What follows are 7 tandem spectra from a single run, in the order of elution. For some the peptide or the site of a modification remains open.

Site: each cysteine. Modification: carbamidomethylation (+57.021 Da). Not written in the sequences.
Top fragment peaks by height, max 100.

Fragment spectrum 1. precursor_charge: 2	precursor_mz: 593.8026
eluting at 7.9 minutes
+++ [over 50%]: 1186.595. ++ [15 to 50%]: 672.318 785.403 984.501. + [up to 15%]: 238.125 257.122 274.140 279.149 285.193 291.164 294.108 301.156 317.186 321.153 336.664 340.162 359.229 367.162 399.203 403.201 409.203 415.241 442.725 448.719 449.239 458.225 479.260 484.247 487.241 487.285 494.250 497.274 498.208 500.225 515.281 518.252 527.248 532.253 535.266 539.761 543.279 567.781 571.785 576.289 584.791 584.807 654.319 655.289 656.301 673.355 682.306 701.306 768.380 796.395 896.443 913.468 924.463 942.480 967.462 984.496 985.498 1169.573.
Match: TTAQIHT(-18.01)NYR (85%)
Modifications: dehydration on T7; Elemental formula: C51H79N17O16; Explained intensity: 72%; Protein's organism: Flavobacterium johnsoniae
Explained peaks:
m/z 535.266: y4
m/z 672.318: y5
m/z 336.664: y5 2+
m/z 785.403: y6
m/z 913.468: y7
m/z 984.501: y8
m/z 543.279: y9 2+
m/z 274.140: b3
m/z 515.281: b5
m/z 321.153: y2-NH3
m/z 654.319: y5-H2O
m/z 655.289: y5-NH3
m/z 768.380: y6-NH3
m/z 896.443: y7-NH3
m/z 448.719: y7-NH3 2+
m/z 967.462: y8-NH3
m/z 484.247: y8-NH3 2+
m/z 497.274: b5-H2O
m/z 487.285: a5
m/z 584.791: prec-H2O 2+
m/z 1186.595: prec
m/z 498.208: internal HT(-18.01)NY
m/z 985.498: y8 M+1

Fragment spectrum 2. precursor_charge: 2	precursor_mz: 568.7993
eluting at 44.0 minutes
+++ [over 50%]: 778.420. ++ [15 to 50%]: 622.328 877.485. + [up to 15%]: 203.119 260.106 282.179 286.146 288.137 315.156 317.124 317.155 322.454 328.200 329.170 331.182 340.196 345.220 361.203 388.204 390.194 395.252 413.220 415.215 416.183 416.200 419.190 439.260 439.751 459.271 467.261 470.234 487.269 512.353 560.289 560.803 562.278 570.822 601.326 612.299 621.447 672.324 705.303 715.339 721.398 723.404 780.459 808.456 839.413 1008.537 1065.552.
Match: AGMVGVYNGIR (99%)
Modifications: none; Elemental formula: C49H81N15O14S; Explained intensity: 67%
Explained peaks:
m/z 345.220: y3
m/z 459.271: y4
m/z 622.328: y5
m/z 721.398: y6
m/z 361.203: y6 2+
m/z 778.420: y7
m/z 877.485: y8
m/z 1008.537: y9
m/z 1065.552: y10
m/z 260.106: b3
m/z 416.200: b5
m/z 328.200: y3-NH3
m/z 388.204: a5
m/z 560.289: prec-NH3 2+
m/z 288.137: internal GMV

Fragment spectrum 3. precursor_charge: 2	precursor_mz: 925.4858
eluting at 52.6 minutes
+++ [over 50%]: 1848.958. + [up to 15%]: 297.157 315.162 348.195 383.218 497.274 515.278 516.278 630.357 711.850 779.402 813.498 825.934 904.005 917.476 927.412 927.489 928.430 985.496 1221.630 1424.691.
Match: ISNISIGKEEGFQVEAK via the M+1 peak (45%) / ISNISIGKEEGFQ(+0.98)VEAK (25%)
Deamidation and a 13C precursor both add about 1 Da.
Explained peaks (top candidate):
m/z 1221.630: y11
m/z 315.162: b3
m/z 515.278: b5
m/z 813.498: b8
m/z 297.157: b3-H2O
m/z 497.274: b5-H2O
m/z 516.278: b5 M+1

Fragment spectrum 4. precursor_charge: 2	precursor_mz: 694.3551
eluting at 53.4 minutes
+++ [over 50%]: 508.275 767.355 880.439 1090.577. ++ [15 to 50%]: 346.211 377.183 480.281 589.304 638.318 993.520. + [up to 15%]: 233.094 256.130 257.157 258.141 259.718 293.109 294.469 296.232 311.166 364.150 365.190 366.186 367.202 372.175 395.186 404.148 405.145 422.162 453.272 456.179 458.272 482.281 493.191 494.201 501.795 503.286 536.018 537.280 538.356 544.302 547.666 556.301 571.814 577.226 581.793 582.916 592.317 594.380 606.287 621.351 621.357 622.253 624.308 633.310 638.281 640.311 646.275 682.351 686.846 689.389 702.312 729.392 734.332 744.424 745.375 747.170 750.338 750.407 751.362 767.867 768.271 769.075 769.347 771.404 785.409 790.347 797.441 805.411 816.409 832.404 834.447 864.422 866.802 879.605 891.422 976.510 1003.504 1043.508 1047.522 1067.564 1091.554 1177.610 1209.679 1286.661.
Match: (-18.01)-EVSPIIEEYAQK (75%)
Explained peaks:
m/z 346.211: y3
m/z 638.318: y5
m/z 767.355: y6
m/z 880.439: y7
m/z 993.520: y8
m/z 1090.577: y9
m/z 1177.610: y10
m/z 589.304: y10 2+
m/z 395.186: b4
m/z 508.275: b5
m/z 621.357: b6
m/z 750.407: b7
m/z 258.141: y2-NH3
m/z 750.338: y6-NH3
m/z 976.510: y8-NH3
m/z 537.280: y9-NH3 2+
m/z 377.183: b4-H2O
m/z 480.281: a5
m/z 364.150: internal EYA
m/z 372.175: internal IEE
m/z 453.272: internal PIIE
m/z 493.191: internal EEYA
m/z 745.375: internal PIIEEY

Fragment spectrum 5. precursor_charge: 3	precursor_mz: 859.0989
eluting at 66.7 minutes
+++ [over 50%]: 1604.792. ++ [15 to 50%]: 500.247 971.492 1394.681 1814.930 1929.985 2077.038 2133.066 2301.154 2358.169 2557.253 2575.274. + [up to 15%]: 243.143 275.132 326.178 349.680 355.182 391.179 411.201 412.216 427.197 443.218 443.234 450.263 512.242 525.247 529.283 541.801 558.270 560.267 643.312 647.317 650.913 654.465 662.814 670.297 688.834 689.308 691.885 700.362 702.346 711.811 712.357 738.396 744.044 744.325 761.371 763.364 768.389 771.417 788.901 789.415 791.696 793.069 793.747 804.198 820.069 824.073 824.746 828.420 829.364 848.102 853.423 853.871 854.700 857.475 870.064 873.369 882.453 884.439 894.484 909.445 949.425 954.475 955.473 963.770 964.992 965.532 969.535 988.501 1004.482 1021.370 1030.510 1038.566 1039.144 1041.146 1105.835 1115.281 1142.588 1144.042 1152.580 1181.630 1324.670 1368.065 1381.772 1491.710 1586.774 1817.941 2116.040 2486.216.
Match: EAAHGEIKETEQAPIPLNFGPAGQA (90%)
Modifications: none; Elemental formula: C113H175N31O38; Explained intensity: 56%
Explained peaks:
m/z 275.132: y3
m/z 443.218: y5
m/z 500.247: y6
m/z 647.317: y7
m/z 761.371: y8
m/z 971.492: y10
m/z 1181.630: y12
m/z 1152.580: y22 2+
m/z 1491.710: b14
m/z 1604.792: b15
m/z 1814.930: b17
m/z 964.992: b18 2+
m/z 2133.066: b20
m/z 2301.154: b22
m/z 2358.169: b23
m/z 2486.216: b24
m/z 744.325: y8-NH3
m/z 954.475: y10-NH3
m/z 391.179: b4-H2O
m/z 525.247: b10-NH3 2+
m/z 688.834: b13-H2O 2+
m/z 689.308: b13-NH3 2+
m/z 1586.774: b15-H2O
m/z 2116.040: b20-NH3
m/z 853.423: prec-NH3 3+
m/z 2575.274: prec

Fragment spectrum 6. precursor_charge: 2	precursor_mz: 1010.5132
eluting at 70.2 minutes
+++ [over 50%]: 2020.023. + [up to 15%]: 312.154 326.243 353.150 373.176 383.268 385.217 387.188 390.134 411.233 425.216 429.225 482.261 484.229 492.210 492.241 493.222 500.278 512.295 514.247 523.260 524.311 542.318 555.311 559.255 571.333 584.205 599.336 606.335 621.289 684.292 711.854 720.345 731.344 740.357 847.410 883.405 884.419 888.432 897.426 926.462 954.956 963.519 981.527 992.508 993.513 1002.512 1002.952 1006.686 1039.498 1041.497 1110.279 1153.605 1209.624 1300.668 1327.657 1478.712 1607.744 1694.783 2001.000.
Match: LLVSEGPN(+0.98)GLGVYDINSGSK (95%)
Modifications: deamidation on N8; Elemental formula: C88H142N22O32; Explained intensity: 69%; Protein's organism: Flavobacterium johnsoniae
Explained peaks:
m/z 492.241: y5
m/z 720.345: y7
m/z 883.405: y8
m/z 1039.498: y10
m/z 1209.624: y12
m/z 1478.712: y15
m/z 1607.744: y16
m/z 1694.783: y17
m/z 897.426: y18 2+
m/z 326.243: b3
m/z 542.318: b5
m/z 599.336: b6
m/z 981.527: b10
m/z 1300.668: b13
m/z 731.344: y15-NH3 2+
m/z 888.432: y18-H2O 2+
m/z 524.311: b5-H2O
m/z 963.519: b10-H2O
m/z 2020.023: prec

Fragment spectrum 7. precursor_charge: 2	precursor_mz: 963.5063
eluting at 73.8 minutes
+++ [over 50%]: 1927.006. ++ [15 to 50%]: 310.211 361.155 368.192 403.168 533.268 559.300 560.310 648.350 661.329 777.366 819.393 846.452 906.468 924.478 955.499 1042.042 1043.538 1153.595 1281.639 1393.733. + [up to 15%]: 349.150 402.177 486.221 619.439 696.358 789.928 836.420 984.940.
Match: SFNAILQDIQ(+0.98)VHPVTDK (80%) / SFNAILQ(+0.98)DIQVHPVTDK (10%)
Same sequence; the site is what is uncertain.
Protein's organism: Flavobacterium johnsoniae
Explained peaks (top candidate):
m/z 559.300: y5
m/z 696.358: y6
m/z 924.478: y8
m/z 1393.733: y12
m/z 846.452: y15 2+
m/z 349.150: b3
m/z 533.268: b5
m/z 906.468: y8-H2O
m/z 402.177: b4-H2O
m/z 486.221: internal QDIQ(+0.98)

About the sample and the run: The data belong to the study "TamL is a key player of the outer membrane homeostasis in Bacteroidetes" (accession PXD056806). The sample was sourced from Flavobacterium johnsoniae. Enzyme: trypsin. The data come from timsTOF Pro.